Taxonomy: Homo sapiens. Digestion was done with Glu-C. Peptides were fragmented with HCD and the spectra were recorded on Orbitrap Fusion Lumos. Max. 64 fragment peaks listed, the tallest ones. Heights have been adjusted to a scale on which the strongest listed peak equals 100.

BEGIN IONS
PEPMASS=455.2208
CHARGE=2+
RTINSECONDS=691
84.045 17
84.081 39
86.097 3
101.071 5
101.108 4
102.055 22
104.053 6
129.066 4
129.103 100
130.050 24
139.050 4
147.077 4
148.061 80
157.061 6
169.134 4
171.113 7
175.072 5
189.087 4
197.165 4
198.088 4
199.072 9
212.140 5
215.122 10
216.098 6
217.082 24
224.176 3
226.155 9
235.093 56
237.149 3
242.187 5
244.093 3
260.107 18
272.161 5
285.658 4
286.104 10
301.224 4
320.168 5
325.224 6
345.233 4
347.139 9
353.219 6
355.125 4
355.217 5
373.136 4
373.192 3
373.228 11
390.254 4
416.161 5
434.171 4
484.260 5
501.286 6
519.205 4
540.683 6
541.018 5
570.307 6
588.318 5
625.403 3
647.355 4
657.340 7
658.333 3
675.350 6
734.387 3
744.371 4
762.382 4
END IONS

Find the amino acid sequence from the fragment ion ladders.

At charge 2+, a precursor m/z of 455.2208 gives a neutral mass of 908.427 Da.

b series, N-terminal end first, starting from the mass of a proton (1.007):
b2 242.187: +241.180 = a gap that could be K + L/I
b3 373.228: +131.041 = M
b4 501.286: +128.058 = Q
b5 588.318: +87.032 = S
b6 675.350: +87.032 = S
b7 762.382: +87.032 = S
Delta mass, final b ion to full peptide (MH+ minus water): 129.04 = E

What the steps support is <241.180>MQSSSE; they leave the rest open.

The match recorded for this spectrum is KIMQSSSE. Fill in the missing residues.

241.180: KI, 241.179 by calculation
Calculated mass 908.427 Da; observed 908.427 Da.

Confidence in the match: confident
Peak annotations:
- 148.061: y1 +E
- 235.093: y2 +S
- 242.187: b2 +KI
- 373.228: b3 +M
- 501.286: b4 +Q
- 588.318: b5 +S
- 675.350: b6 +S
- 762.382: b7 +S
- 130.050: y1-H2O
- 217.082: y2-H2O
- 519.205: y5-H2O
- 224.176: b2-H2O
- 355.217: b3-H2O
- 484.260: b4-NH3
- 570.307: b5-H2O
- 285.658: b5-H2O^2+
- 657.340: b6-H2O
- 744.371: b7-H2O
- 101.108: a1
- 345.233: a3
- 647.355: a6
- 734.387: a7
- 147.077: SS-CO internal
- 157.061: SS-H2O internal
- 175.072: SS internal
- 198.088: QS-H2O internal
- 216.098: QS internal
- 260.107: MQ internal
- 347.139: MQS internal
- 373.192: IMQ internal
- 434.171: MQSS internal
- 84.045: imm E-H2O
- 84.081: imm K-NH3
- 86.097: imm L/I
- 101.071: imm Q
- 102.055: imm E
- 104.053: imm M